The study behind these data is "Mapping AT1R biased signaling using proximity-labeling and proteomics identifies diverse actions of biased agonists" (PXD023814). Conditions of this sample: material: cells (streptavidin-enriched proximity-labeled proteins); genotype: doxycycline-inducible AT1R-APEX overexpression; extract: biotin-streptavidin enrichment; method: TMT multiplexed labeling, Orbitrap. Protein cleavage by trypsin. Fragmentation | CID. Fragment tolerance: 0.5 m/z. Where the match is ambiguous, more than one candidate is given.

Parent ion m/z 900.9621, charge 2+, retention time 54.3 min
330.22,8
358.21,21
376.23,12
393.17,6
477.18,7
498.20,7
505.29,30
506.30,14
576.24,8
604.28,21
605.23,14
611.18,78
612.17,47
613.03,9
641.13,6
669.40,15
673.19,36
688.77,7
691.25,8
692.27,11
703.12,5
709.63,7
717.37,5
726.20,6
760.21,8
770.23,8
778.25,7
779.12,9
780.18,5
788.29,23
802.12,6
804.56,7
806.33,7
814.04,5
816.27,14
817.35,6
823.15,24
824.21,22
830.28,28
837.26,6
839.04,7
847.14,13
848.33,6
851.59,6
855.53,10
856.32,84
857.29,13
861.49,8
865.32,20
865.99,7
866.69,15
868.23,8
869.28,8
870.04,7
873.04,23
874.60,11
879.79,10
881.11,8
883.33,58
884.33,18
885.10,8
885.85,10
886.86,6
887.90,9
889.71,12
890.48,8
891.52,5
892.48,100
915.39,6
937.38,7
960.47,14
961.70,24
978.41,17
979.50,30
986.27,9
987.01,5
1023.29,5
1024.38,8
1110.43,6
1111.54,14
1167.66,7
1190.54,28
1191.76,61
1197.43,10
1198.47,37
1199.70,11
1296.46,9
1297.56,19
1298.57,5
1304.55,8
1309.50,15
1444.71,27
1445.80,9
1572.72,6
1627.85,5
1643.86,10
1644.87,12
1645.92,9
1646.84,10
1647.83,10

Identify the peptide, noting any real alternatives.
[+229.1629]-QFVSSSLPDIC[+57.0215]YR 99%

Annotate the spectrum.
y4 (611.18), b4-H2O (673.19), b2 (505.29), b9 (1190.54), y6 (823.15), b3 (604.28), b1 (358.21), b6 (865.32), b7 (978.41), b7-H2O (960.47), b2 isotope (506.30), y10 (1197.43), y11 (1296.46), a3 (576.24), b4 (691.25), a1 (330.22), b5-H2O (760.21), b5 (778.25), y3 (498.20), y6-NH3 (806.33), a2 (477.18), y9 (1110.43), y5 (726.20), y8 (1023.29)

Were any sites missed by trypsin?
The peptide contains none.

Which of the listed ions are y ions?
y3, y4, y5, y6, y8, y9, y10 and y11.